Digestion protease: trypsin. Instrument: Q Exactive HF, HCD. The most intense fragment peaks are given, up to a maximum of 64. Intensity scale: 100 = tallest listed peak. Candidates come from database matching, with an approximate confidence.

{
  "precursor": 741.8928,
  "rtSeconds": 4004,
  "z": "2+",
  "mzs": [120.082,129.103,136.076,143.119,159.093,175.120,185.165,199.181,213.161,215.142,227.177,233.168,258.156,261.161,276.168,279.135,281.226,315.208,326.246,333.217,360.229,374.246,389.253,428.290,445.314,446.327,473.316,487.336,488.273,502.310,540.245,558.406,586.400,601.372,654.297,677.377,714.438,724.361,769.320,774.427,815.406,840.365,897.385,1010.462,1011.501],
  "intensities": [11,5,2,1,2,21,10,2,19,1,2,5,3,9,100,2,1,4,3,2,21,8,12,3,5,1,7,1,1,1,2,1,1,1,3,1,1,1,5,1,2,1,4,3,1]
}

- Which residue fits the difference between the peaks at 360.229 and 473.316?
  Observed difference: 113.087. Matching residue: leucine or isoleucine (L/I). Residue mass: 113.084.

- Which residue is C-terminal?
  Arginine (R)

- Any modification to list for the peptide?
  Yes. The peptide carries the following: trioxidation on C11.

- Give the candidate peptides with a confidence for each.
  VLFLLGADGGC[+47.9847]ITR (strong)

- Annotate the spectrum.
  {"175.120": "y1+ +R", "276.168": "y2+ +T", "389.253": "y3+ +I", "540.245": "y4+ +C[+47.9847]", "654.297": "y6+ +GG", "769.320": "y7+ +D", "840.365": "y8+ +A", "897.385": "y9+ +G", "1010.462": "y10+ +L", "213.161": "b2+ +VL", "360.229": "b3+ +F", "473.316": "b4+ +L", "586.400": "b5+ +L", "258.156": "y2-H2O+", "185.165": "a2+", "558.406": "a5+", "199.181": "internal LL-CO", "215.142": "internal IT", "227.177": "internal LL", "233.168": "internal LF-CO", "261.161": "internal LF", "374.246": "internal LFL", "120.082": "imm. F"}

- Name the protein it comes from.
  NADH-ubiquinone oxidoreductase 75 kDa subunit, mitochondrial (NDUFS1, P28331), residues 544 to 557.

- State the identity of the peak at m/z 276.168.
  The peak at m/z 276.168 belongs to y2+, i.e. the last 2 residues (TR), charge 1+.